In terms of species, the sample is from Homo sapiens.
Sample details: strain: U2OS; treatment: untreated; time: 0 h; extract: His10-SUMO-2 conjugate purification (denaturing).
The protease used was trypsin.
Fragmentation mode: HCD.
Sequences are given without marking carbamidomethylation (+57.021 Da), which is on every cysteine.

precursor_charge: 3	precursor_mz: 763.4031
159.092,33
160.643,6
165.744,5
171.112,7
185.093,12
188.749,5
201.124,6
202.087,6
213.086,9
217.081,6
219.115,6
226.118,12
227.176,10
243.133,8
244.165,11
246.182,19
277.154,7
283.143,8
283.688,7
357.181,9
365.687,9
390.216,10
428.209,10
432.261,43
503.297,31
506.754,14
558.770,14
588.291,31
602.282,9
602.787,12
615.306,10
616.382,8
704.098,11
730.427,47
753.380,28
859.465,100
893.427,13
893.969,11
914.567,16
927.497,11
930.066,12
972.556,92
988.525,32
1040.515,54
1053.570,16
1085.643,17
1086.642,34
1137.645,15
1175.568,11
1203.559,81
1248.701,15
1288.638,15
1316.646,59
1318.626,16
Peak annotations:
  159.092 immonium W
  185.093 b2+
  226.118 int. PQ
  227.176 int. LL
  243.133 int. LE
  246.182 y2+
  277.154 int. YL
  365.687 b6++
  432.261 y3+
  503.297 y4+
  602.282 b9++
  602.787 b9++ iso1
  616.382 y5+
  730.427 y6+
  859.465 y7+
  893.427 b7+
  972.556 y8+
  988.525 y15++
  1085.643 y9+
  1175.568 a9+
  1203.559 b9+
  1248.701 y10+
  1316.646 b10+
Proposed sequence: SPQFNRYFYLLENIAWVK [50%] / SPQFNRYFYLLENLAWVK [50%]
I/L variants: identical fragment masses.
Observed mass: 2287.187 Da